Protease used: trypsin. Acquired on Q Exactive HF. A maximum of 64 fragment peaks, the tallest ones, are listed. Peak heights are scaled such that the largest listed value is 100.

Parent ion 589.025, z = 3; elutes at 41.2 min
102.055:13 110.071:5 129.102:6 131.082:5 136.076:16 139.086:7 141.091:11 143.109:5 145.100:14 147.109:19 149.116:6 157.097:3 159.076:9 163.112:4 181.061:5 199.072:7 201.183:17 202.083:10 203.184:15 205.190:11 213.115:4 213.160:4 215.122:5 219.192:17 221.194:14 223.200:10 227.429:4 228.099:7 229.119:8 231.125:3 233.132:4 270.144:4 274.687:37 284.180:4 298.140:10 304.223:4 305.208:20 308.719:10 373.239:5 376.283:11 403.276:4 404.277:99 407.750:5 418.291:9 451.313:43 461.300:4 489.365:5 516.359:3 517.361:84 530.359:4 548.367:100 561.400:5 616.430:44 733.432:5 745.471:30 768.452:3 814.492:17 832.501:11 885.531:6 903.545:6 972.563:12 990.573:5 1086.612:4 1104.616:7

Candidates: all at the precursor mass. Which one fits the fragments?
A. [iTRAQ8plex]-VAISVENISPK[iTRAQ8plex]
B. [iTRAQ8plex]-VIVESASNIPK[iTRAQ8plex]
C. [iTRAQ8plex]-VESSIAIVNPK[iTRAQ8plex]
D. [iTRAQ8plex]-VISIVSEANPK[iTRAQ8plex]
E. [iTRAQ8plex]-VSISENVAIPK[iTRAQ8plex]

(B)

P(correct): 0.99
Explained peaks: 102.055 (E immonium), 131.082 (int SA-CO), 159.076 (int SA), 213.160 (int IV), 229.119 (int VE), 274.687 (y2++), 305.208 (whole tag), 376.283 (a1), 404.277 (b1), 451.313 (y1), 489.365 (a2), 517.361 (b2), 530.359 (y2-H2O), 548.367 (y2), 616.430 (b3), 745.471 (b4), 814.492 (b5-H2O), 832.501 (b5), 885.531 (b6-H2O), 903.545 (b6), 972.563 (b7-H2O), 990.573 (b7), 1086.612 (b8-H2O), 1104.616 (b8)